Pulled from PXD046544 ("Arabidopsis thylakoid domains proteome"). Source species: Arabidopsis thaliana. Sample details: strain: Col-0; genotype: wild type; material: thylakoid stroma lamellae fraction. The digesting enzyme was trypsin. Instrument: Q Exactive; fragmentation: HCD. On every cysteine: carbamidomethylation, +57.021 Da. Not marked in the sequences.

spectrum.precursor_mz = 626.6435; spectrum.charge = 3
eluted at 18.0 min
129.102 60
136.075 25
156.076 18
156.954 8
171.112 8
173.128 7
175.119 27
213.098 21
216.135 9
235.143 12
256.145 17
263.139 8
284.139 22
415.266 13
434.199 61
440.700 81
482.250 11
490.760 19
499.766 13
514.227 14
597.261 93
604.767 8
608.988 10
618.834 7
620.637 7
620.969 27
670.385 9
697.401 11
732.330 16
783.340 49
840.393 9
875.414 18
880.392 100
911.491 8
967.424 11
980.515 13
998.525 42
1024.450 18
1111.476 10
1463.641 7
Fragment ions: 136.075 -> Imm-Y; 175.119 -> y1; 216.135 -> SK internal; 256.145 -> PW-CO internal; 284.139 -> PW internal; 415.266 -> b4; 434.199 -> y4; 440.700 -> y7 2+; 490.760 -> b11-H2O 2+; 499.766 -> b11 2+; 597.261 -> y5; 604.767 -> y11 2+; 620.637 -> precursor-H2O 3+; 620.969 -> precursor-NH3 3+; 670.385 -> b7; 732.330 -> y14 2+; 783.340 -> y6; 875.414 -> y17 2+; 880.392 -> y7; 911.491 -> b10; 967.424 -> y8; 980.515 -> b11-H2O; 998.525 -> b11; 1024.450 -> y9; 1111.476 -> y10; 1463.641 -> y14
Match: KASKPTGPSGSPWYGSDR [0.99]
PTMs: none | Calculated monoisotopic mass: 1876.9068 Da | Explained intensity: 78% | Bonds covered: 11 of 17 | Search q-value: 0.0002 | Residues the ladder does not order: A2-K4, P5-G7, G15-D17